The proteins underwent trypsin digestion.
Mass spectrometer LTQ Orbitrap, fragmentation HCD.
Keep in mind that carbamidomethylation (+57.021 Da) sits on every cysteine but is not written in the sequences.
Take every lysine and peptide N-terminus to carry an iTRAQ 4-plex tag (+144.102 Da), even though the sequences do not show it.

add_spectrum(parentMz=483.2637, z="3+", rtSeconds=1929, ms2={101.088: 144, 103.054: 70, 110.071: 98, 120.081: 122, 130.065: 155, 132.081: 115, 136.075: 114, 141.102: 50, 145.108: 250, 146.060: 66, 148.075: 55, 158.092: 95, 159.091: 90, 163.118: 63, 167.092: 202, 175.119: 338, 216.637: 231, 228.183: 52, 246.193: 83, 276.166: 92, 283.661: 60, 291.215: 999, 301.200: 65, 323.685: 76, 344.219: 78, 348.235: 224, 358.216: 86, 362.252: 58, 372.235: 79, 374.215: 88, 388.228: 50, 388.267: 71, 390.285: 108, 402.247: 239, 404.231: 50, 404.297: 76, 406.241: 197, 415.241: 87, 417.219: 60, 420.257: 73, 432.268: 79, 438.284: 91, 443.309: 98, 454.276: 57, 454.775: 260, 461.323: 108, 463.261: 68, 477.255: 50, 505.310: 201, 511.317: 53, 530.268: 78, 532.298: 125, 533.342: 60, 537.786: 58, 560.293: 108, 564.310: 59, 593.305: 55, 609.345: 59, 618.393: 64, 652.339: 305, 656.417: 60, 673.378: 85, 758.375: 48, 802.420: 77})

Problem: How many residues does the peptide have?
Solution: A total of 10 residues.

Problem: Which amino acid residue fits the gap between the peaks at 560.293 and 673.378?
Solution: A gap of 113.085 fits leucine or isoleucine (L/I), residue mass 113.084.

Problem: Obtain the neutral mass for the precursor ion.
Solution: 1446.769 Da = 3 × (m/z − 1.00728).

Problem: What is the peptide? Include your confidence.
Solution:
* TQWIEVDTRR: firm

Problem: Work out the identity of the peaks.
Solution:
| m/z | ion |
|---|---|
| 175.119 | y1 |
| 432.268 | y3 |
| 216.637 | y3(2+) |
| 323.685 | y5(2+) |
| 537.786 | y8(2+) |
| 374.215 | b2 |
| 560.293 | b3 |
| 673.378 | b4 |
| 802.420 | b5 |
| 158.092 | y1-17 |
| 415.241 | y3-17 |
| 530.268 | y4-17 |
| 758.375 | y6-17 |
| 593.305 | y9-17(2+) |
| 532.298 | a3 |
| 477.255 | parent-18(3+) |
| 159.091 | immonium W |
| 145.108 | intact tag |

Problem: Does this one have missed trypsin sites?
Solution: The missed-cleavage count is 1, with no cut after R9.

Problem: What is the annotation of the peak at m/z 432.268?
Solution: At m/z 432.268 the ion is y3, which denotes the last 3 residues (TRR), charge 1+.

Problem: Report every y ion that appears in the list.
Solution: y1, y3, y5 and y8.

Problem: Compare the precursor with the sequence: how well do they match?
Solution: Using the theoretical m/z of 483.2640, one obtains an error of -0.6 ppm.